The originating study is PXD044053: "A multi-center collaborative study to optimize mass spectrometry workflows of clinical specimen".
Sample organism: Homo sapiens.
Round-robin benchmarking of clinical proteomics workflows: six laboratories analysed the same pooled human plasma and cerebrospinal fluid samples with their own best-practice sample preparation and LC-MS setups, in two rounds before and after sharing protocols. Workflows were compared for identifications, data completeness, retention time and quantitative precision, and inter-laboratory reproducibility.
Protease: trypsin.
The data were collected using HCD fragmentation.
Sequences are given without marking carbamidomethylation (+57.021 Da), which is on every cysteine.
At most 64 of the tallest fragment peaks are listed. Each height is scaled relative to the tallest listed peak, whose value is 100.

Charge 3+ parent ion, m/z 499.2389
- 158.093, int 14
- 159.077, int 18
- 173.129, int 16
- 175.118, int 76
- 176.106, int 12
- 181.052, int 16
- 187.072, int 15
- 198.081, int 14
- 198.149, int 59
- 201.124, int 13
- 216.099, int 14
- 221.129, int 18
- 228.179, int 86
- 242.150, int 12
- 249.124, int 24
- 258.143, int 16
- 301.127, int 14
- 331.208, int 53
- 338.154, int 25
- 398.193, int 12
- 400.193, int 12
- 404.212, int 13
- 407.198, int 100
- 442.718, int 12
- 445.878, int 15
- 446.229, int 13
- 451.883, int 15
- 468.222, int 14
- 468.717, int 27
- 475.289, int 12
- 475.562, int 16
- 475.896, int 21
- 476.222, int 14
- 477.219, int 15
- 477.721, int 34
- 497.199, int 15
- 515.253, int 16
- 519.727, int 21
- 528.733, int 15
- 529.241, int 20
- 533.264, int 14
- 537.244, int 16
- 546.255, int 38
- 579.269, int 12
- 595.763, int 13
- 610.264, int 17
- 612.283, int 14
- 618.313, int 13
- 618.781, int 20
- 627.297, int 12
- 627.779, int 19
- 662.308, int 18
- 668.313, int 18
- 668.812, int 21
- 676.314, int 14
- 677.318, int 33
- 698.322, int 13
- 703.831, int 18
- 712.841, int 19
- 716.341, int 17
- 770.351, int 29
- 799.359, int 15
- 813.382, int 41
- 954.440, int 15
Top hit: unknown